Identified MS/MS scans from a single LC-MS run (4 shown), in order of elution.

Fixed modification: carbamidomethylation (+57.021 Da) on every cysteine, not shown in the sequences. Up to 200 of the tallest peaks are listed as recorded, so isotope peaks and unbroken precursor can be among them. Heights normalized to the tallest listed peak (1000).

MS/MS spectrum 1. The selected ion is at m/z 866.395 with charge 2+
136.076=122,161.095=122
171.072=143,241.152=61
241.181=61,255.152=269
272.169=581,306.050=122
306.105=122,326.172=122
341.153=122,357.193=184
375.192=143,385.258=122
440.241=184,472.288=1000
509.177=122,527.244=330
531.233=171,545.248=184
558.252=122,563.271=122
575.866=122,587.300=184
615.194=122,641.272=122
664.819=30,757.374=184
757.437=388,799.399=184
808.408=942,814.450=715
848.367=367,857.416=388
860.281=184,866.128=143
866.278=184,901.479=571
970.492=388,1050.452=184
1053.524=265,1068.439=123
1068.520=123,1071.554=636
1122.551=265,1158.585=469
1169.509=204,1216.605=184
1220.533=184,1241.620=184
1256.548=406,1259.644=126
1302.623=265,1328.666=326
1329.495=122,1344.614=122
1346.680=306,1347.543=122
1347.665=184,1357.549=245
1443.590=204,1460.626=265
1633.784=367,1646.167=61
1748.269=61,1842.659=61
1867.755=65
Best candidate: TSVSTSTS[+79.9663]SGGLDSLPR [0.95]
Bond coverage: 9 of 16
Assigned peaks:
y4 472.288
y8 814.450
y11-H3PO4 1071.554
y2 272.169
y9 901.479
y12-H3PO4 1158.585
y12 1256.548
y7 757.437
y10-H3PO4 970.492
y14-H3PO4 1346.680
y2-NH3 255.152
b15 1460.626
y11 1169.509
b6-H2O 545.248
y10-H2O 1050.452
b4 375.192
y13-H3PO4 1259.644
a2 161.095
y3 385.258
b6 563.271
b14-H2O 1329.495
b14 1347.543

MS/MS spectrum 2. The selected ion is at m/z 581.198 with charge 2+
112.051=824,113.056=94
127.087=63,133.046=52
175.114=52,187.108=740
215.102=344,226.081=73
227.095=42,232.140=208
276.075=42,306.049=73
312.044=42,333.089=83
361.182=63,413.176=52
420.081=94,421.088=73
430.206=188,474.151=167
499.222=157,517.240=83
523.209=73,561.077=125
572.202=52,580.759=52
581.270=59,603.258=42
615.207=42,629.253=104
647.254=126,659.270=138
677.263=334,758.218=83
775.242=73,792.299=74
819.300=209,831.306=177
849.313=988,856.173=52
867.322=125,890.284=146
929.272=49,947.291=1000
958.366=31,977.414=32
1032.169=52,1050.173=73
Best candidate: DVGDCSS[+79.9663]EGR [0.85] / DVGDCS[+79.9663]SEGR [0.10]
Bond coverage: 5 of 9
Assigned peaks, taking the likeliest candidate:
y8 947.291
y8-H3PO4 849.313
a2 187.108
b2 215.102
y6-H3PO4 677.263
y2 232.140
y4-H3PO4 430.206
y8(2+) 474.151
y5-H3PO4 517.240
y6-NH3 758.218
y7-H3PO4 792.299
y6 775.242
y3 361.182
y8-H2O 929.272
y5 615.207

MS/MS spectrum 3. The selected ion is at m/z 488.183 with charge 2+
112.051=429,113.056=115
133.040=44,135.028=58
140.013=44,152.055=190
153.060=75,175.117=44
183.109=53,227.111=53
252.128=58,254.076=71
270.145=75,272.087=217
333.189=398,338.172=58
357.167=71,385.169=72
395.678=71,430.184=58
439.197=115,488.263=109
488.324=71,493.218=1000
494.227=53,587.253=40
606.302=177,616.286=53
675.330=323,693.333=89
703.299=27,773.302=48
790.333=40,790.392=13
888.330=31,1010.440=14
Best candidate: SDS[+79.9663]ICASR [0.98]
Bond coverage: 6 of 7
Assigned peaks:
y4 493.218
y3 333.189
y6-H3PO4 675.330
b3-H3PO4 272.087
y5 606.302
prec-H3PO4(2+) 439.197
b4-H3PO4 385.169
y7-H3PO4(2+) 395.678
y6 773.302
y1 175.117
y7 888.330

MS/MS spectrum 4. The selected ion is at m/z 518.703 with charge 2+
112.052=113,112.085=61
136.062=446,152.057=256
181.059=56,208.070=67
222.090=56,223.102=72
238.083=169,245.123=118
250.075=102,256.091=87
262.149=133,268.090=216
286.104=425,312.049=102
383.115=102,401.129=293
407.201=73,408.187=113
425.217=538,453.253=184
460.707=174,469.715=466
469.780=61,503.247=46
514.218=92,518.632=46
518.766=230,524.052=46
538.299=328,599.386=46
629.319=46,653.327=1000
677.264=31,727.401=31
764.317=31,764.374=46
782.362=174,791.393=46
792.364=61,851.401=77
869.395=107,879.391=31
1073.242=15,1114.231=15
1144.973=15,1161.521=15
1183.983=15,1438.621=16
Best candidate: S[+79.9663]SEDIYSR [0.90] / SS[+79.9663]EDIYSR [0.05]
Bond coverage: 6 of 7
Assigned peaks, taking the likeliest candidate:
y5 653.327
y3 425.217
prec-H3PO4(2+) 469.715
b3-H3PO4 286.104
y4 538.299
b4-H3PO4 401.129
y6 782.362
y2 262.149
y2-NH3 245.123
y3-NH3 408.187
y7 869.395
b5-H3PO4 514.218
y7-H2O 851.401
y3-H2O 407.201
imm. R-NH3 112.085
b6-H3PO4 677.264
b7-H3PO4 764.317

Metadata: The sample analysed here came from Arabidopsis thaliana. The digestion used trypsin. Run on TripleTOF 5600.